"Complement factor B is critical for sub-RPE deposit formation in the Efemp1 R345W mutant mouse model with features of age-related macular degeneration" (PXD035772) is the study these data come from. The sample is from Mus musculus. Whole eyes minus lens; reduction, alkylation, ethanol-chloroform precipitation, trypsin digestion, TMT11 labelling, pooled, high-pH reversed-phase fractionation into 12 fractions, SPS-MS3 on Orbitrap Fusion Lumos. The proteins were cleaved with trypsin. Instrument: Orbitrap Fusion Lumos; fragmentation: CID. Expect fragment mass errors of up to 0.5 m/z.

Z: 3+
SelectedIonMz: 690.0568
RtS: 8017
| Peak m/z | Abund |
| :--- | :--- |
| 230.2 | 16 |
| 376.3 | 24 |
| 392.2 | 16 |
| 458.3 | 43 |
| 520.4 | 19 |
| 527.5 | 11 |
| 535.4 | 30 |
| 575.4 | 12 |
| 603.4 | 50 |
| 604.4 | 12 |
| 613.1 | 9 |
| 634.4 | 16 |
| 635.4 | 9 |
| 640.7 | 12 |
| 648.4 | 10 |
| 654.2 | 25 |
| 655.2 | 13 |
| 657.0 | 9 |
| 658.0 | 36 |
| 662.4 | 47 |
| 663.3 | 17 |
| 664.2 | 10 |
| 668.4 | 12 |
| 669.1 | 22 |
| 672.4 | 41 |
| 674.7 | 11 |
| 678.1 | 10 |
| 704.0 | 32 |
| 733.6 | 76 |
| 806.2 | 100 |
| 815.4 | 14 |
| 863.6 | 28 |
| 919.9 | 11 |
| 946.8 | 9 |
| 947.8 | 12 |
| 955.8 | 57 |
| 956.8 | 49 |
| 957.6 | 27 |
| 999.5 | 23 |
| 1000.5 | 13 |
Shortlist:
- (+229.16)-LDGFPPGRPSPDNLK(+229.16) (prob. 0.99)
Mods: a TMT 6/10/11-plex tag on the N-terminus and a TMT 6/10/11-plex tag on K15; Molecular formula: C88[13C]8H152N22[15N]2O26; Calculated mass: 2067.1519 Da; Error: -1.6 ppm; Bond coverage: 7 of 14; Neutral mass: 2067.149 Da
Peak identities:
  376.3 y1
  458.3 b2
  535.4 b8 2+
  603.4 y3
  604.4 y3 iso1
  634.4 a4
  662.4 b4
  663.3 b4 iso1
  704.0 y11 2+
  733.6 b12 2+
  806.2 y13 2+
  815.4 y5
  863.6 y14 2+
  999.5 y7
  1000.5 y7 iso1